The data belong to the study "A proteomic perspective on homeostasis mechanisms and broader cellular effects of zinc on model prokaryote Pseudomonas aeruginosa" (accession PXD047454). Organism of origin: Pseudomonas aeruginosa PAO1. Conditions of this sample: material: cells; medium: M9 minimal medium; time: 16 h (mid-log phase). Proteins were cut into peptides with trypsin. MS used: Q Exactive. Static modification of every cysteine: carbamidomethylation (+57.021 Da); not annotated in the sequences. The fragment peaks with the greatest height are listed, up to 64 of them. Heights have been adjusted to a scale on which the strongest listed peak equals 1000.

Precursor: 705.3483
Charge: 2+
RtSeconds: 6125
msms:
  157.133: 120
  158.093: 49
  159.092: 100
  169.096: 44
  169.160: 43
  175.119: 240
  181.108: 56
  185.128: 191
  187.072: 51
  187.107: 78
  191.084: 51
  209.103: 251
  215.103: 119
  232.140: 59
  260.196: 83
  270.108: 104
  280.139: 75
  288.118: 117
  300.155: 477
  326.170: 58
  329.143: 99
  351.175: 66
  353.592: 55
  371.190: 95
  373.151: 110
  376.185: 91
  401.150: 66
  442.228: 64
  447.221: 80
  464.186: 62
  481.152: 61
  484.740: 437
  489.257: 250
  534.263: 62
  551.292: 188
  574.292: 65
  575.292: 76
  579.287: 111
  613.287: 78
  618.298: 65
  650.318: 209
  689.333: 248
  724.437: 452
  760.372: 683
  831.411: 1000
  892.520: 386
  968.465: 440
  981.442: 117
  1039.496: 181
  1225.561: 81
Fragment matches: y1 at 175.119; y2 at 232.140; y4 at 489.257; y5 at 618.298; y6 at 689.333; y7 at 760.372; y8 at 831.411; y9 at 968.465; y9++ at 484.740; y10 at 1039.496; y12 at 1225.561; y12++ at 613.287; b2 at 185.128; b3 at 300.155; b4 at 371.190; b5 at 442.228; b6 at 579.287; b7 at 650.318; y1-NH3 at 158.093; a2 at 157.133; a6 at 551.292; int(AH-CO) at 181.108; int(DA) at 187.072; int(AH) at 209.103; int(AAH) at 280.139; int(AAHA) at 351.175; imm(W) at 159.092
Peptide: ALDAAHAAAEAWGR
Estimated confidence: 0.99
Monoisotopic mass: 1408.6848 Da
Error: -1.9 ppm
Share of listed intensity explained: 70%
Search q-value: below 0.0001
Protein: NAD+ dependent aldehyde dehydrogenase ExaC (exaC, Q9I2C4)
Residues: 61-74
Protein's organism: Pseudomonas aeruginosa
Observed mass: 1408.682 Da
Stretches of unproven order: A1-L2, A11-W12